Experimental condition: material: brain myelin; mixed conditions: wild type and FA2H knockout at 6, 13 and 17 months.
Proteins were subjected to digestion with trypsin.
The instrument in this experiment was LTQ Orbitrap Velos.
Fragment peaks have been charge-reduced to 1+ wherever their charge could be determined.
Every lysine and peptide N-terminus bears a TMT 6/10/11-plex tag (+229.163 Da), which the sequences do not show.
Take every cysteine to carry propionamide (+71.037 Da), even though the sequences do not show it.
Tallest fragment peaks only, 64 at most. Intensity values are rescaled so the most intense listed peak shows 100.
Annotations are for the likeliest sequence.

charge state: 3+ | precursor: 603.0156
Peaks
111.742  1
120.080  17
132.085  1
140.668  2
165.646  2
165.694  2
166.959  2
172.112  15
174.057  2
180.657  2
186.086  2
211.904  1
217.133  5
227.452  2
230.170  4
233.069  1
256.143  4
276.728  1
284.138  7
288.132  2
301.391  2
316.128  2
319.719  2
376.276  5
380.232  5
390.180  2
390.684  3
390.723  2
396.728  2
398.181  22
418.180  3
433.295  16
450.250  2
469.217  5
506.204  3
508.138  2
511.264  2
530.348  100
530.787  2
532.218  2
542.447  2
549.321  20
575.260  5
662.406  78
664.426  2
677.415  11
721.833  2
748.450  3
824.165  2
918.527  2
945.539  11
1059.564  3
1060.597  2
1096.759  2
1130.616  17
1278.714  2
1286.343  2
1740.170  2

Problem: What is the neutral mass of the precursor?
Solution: Neutral mass: 1806.025 Da; formula: (m/z − 1.00728) × 3.

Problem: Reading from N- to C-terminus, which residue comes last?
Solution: Lysine, symbol K.

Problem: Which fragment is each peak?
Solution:
* 120.080 = imm. F
* 186.086 = NA internal
* 230.170 = tag ion
* 256.143 = PW-28 internal
* 284.138 = PW internal
* 376.276 = y1
* 398.181 = PWN internal
* 433.295 = y2
* 450.250 = b2
* 469.217 = PWNA internal
* 511.264 = LPWN internal
* 530.348 = y3
* 549.321 = b3
* 662.406 = b4
* 677.415 = y4
* 748.450 = y5
* 945.539 = b6
* 1059.564 = b7
* 1130.616 = b8

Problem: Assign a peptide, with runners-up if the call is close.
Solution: {"YGVLPWNAFPGK": "confident"}

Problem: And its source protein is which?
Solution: Myelin proteolipid protein (Plp1, P60202), residues 207 to 218.